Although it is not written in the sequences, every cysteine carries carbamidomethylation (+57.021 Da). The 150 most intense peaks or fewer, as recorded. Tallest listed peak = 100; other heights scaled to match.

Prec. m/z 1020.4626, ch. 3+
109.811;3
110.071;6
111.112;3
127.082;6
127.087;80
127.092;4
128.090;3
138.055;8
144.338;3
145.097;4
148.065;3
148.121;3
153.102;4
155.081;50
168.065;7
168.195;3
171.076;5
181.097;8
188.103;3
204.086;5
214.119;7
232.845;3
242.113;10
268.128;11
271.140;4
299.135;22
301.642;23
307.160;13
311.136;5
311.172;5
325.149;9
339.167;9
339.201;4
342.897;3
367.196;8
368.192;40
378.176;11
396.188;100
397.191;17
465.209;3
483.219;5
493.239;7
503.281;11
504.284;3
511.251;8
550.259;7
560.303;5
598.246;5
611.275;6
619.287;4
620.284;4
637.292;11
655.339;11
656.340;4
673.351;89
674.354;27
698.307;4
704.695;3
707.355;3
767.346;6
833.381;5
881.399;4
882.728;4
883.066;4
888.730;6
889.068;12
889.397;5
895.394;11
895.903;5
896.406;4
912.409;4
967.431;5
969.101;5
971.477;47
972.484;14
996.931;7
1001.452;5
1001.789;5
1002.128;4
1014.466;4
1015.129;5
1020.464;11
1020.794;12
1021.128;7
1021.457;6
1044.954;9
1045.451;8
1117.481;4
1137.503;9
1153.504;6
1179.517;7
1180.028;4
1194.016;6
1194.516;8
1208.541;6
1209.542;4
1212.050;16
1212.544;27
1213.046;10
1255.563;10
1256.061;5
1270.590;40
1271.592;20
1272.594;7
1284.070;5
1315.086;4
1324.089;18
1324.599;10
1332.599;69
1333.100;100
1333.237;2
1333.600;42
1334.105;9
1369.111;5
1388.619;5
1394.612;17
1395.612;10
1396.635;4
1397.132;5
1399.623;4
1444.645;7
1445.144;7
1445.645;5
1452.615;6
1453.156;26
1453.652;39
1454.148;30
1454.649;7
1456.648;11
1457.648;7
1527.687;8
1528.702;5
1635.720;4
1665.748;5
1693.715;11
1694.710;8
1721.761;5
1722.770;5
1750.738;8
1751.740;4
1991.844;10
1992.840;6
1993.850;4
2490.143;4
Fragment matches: [(503.281, "y5"), (560.303, "y6"), (673.351, "y7"), (971.477, "y10"), (1270.590, "y13"), (1399.623, "y14"), (1456.648, "y15"), (1527.687, "y16"), (1721.761, "y18"), (1212.050, "y25++"), (1255.563, "y26++"), (1284.070, "y27++"), (1332.599, "y28++"), (1396.635, "y30++"), (1453.156, "y31++"), (969.101, "y31+++"), (1001.452, "y32+++"), (155.081, "b2"), (268.128, "b3"), (325.149, "b4"), (396.188, "b5"), (493.239, "b6"), (550.259, "b7"), (637.292, "b8"), (895.394, "b20++"), (1044.954, "b23++"), (1194.016, "b26++"), (655.339, "y7-H2O"), (1324.089, "y28-NH3++"), (1444.645, "y31-NH3++"), (378.176, "b5-H2O"), (619.287, "b8-H2O"), (127.087, "a2"), (368.192, "a5"), (1014.466, "precursor-H2O+++"), (1020.464, "precursor+++"), (171.076, "int(P(ox)G)"), (214.119, "int(QP(ox)-CO)"), (242.113, "int(QP(ox))"), (299.135, "int(P(ox)GQ)"), (339.167, "int(PP(ox)GA)"), (483.219, "int(P(ox)GAPGS)"), (598.246, "int(P(ox)GEP(ox)GQ)"), (110.071, "immonium H"), (128.090, "a2 isotope"), (397.191, "b5 isotope"), (504.284, "y5 isotope"), (656.340, "y7-H2O isotope"), (674.354, "y7 isotope"), (895.903, "b20++ isotope"), (896.406, "b20++ 2nd isotope"), (972.484, "y10 isotope"), (1001.789, "y32+++ isotope"), (1002.128, "y32+++ 2nd isotope"), (1020.794, "precursor+++ isotope"), (1021.128, "precursor+++ 2nd isotope"), (1021.457, "precursor+++ 3rd isotope"), (1045.451, "b23++ isotope"), (1194.516, "b26++ isotope"), (1212.544, "y25++ isotope"), (1213.046, "y25++ 2nd isotope"), (1256.061, "y26++ isotope"), (1271.592, "y13 isotope"), (1272.594, "y13 2nd isotope"), (1324.599, "y28-NH3++ isotope"), (1333.100, "y28++ isotope"), (1333.600, "y28++ 2nd isotope"), (1334.105, "y28++ 3rd isotope"), (1397.132, "y30++ isotope"), (1445.144, "y31-NH3++ isotope"), (1445.645, "y31-NH3++ 2nd isotope"), (1453.652, "y31++ isotope"), (1454.148, "y31++ 2nd isotope"), (1454.649, "y31++ 3rd isotope"), (1457.648, "y15 isotope"), (1528.702, "y16 isotope"), (1722.770, "y18 isotope")]
Candidate: GPP(ox)GAPGSP(ox)GAQGFQGHAGEP(ox)GEP(ox)GQP(ox)GP(ox)VGSK
Probability correct: 75%
Other possibilities: other, probability 25%
Neutral mass: 3058.366 Da

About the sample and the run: Sample species: Xenopus laevis. Experimental condition: material: calvaria bone (frontoparietal); time: stage NF60 (metamorphic tadpole). Protein digestion was performed with trypsin. The instrument in this experiment was Q Exactive HF-X; ions were fragmented by HCD.